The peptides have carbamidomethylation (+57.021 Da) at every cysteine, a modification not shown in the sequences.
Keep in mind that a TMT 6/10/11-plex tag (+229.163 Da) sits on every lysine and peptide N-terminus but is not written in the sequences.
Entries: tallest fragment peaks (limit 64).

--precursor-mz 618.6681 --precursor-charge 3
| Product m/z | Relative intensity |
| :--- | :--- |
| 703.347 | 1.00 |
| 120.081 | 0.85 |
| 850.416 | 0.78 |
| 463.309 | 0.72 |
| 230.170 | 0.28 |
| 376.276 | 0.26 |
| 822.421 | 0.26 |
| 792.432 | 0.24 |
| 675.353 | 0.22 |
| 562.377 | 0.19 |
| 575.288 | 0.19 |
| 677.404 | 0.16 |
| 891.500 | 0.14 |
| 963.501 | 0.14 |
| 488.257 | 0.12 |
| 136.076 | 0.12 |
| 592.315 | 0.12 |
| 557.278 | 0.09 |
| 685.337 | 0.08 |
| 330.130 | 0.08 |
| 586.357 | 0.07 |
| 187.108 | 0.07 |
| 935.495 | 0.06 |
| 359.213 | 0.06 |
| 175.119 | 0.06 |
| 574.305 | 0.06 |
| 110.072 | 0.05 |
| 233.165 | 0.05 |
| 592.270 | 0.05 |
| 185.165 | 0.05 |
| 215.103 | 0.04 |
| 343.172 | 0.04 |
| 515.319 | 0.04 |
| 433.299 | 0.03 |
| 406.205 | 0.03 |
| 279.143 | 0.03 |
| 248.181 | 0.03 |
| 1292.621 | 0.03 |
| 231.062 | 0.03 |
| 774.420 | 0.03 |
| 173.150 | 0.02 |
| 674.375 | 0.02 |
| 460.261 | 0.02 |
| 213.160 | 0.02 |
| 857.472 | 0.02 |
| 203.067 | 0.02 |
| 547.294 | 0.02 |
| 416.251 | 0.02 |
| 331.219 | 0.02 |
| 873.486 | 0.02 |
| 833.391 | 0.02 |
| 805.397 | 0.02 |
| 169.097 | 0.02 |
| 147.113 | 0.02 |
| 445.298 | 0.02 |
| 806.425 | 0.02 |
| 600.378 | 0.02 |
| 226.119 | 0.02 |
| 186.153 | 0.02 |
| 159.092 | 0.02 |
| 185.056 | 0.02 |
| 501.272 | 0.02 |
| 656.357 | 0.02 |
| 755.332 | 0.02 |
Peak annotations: {"376.276": "y1 +K", "463.309": "y2 +S", "562.377": "y3 +V", "677.404": "y4 +D", "792.432": "y5 +D", "891.500": "y6 +V", "359.213": "b1 +E", "488.257": "b2 +E", "575.288": "b3 +S", "703.347": "b4 +Q", "850.416": "b5 +F", "963.501": "b6 +I", "1292.621": "b9 +VDD", "445.298": "y2-H2O", "774.420": "y5-H2O", "873.486": "y6-H2O", "557.278": "b3-H2O", "685.337": "b4-H2O", "833.391": "b5-NH3", "331.219": "a1", "460.261": "a2", "547.294": "a3", "675.353": "a4", "822.421": "a5", "169.097": "internal-VS-H2O", "185.165": "internal-IV-CO", "187.108": "internal-VS", "203.067": "internal-DD-CO", "213.160": "internal-IV", "215.103": "internal-VD", "231.062": "internal-DD", "330.130": "internal-VDD", "120.081": "immonium F", "230.170": "cleaved tag"}
Match: EESQFIVDDVSK
Posterior probability: 0.99
Competing matches: none
Mods: only the fixed ones | Calculated monoisotopic mass: 1852.9824 Da | Bond coverage: 11 of 11 | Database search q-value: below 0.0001 | Source protein: Dynein light chain Tctex-type (Dlc90F, Q94524) | Protein's organism: Drosophila melanogaster | Measured neutral mass: 1852.982 Da | Order taken from the database: none

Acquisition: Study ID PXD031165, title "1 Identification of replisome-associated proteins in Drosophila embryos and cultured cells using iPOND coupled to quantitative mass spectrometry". Organism of origin: Drosophila melanogaster. Conditions of this sample: extract: iPOND streptavidin pull-down of EdU-labelled nascent chromatin; multiplexed conditions: EdU pulse and thymidine chase replicates. The proteins had been digested by trypsin. Fragmentation was done with HCD.